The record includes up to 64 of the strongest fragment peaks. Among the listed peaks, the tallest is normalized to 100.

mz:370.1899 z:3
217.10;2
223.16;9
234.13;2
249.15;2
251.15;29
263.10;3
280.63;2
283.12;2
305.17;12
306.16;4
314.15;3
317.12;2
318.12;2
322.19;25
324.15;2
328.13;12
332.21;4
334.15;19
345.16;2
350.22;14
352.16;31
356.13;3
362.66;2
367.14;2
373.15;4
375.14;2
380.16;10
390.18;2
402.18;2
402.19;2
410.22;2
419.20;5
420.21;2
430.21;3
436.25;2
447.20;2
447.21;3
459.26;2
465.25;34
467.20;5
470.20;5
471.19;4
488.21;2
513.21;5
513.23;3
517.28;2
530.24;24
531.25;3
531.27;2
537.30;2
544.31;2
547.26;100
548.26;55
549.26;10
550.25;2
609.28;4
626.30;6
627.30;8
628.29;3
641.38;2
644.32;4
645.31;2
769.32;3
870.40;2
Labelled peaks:
322.19 y2
547.26 y4
644.32 y5
251.15 b2
350.22 b3
465.25 b4
305.17 y2-NH3
419.20 y3-NH3
530.24 y4-NH3
626.30 y5-H2O
627.30 y5-NH3
314.15 y5-NH3^2
332.21 b3-H2O
223.16 a2
352.16 internal HVD
Plausible peptides: {"LHVDPE[-18.0106]NFR": 0.90}
Modifications: dehydration on E6 | Formula: C50H73N15O14 | Monoisotopic mass: 1107.5461 Da | Mass error: +1.6 ppm | Share of listed intensity explained: 59% | Bonds covered: 5 of 8 | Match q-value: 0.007 | Observed mass: 1107.548 Da | Order not fixed by the main ion series: L1-H2, E6-N7, F8-R9

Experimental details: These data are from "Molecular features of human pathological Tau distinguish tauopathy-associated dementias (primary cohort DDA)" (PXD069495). Sample organism: Homo sapiens. Conditions of this sample: material: cerebral cortex; clinical group: Alzheimer disease; extract: sarkosyl-insoluble fraction. The sample was digested using trypsin. MS instrument: timsTOF Pro.